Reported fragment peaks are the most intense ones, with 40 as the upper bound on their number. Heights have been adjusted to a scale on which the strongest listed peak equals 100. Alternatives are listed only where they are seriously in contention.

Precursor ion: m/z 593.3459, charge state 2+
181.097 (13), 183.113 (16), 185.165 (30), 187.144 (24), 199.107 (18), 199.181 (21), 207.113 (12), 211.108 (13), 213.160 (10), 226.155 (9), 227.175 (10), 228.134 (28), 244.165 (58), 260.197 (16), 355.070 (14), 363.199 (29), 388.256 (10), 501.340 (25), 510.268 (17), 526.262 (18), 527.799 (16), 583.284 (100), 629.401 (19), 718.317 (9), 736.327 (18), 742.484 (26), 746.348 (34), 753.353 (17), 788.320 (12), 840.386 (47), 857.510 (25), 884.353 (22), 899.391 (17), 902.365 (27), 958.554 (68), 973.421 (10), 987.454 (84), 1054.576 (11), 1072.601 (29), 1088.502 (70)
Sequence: LNTDLQLQLK
Est. probability: 99%
Runners-up: -
Modified residues: none
Calculated monoisotopic mass: 1184.6765 Da
Matched intensity: 26%
From protein: Myosin-1 (MYO1, P08964)
Observed mass: 1184.677 Da
Peak assignments:
y2 260.197
y3 388.256
y4 501.340
y5 629.401
y6 742.484
y7 857.510
y8 958.554
y9 1072.601
b2 228.134
y9-H2O(2+) 527.799
b2-NH3 211.108

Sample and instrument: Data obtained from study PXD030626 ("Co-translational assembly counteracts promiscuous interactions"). Material from Saccharomyces cerevisiae was analysed. Recorded for this sample: material: affinity pull-down eluate. Peptides were produced with trypsin as the protease. Data were collected on Orbitrap Fusion Lumos. The peak lists were processed by MaxQuant, which moves fragments of known charge to their 1+ m/z.